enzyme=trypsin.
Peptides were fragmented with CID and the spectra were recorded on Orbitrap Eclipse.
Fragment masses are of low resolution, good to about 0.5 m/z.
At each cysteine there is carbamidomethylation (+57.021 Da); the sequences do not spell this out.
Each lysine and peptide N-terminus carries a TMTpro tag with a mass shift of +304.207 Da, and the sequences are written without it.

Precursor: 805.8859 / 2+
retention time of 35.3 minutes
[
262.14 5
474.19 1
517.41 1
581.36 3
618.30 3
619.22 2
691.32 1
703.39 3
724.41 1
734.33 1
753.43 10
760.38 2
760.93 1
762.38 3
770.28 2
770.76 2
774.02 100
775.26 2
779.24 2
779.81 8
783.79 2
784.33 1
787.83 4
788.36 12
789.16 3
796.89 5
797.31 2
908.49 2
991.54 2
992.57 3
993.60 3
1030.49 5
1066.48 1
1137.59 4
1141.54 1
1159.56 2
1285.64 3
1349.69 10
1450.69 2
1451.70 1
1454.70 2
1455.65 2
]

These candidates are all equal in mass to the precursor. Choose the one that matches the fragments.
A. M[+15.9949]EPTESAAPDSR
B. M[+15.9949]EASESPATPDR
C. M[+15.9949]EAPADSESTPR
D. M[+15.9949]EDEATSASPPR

A: M[+15.9949]EPTESAAPDSR. Totals of matched b and y ions: 11 for A, 3 for B, 3 for C and 3 for D.

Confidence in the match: confident, 99%
Annotated peaks: y2 +SR = 262.14, y7 = 703.39, y10 +PTE = 1030.49, b2 +M[+15.9949]E = 581.36, b5 +PTE = 908.49, b8 +SAA = 1137.59, b10 +PD = 1349.69, y11-H2O = 1141.54, b4-NH3 = 762.38, precursor-H2O^2 = 796.89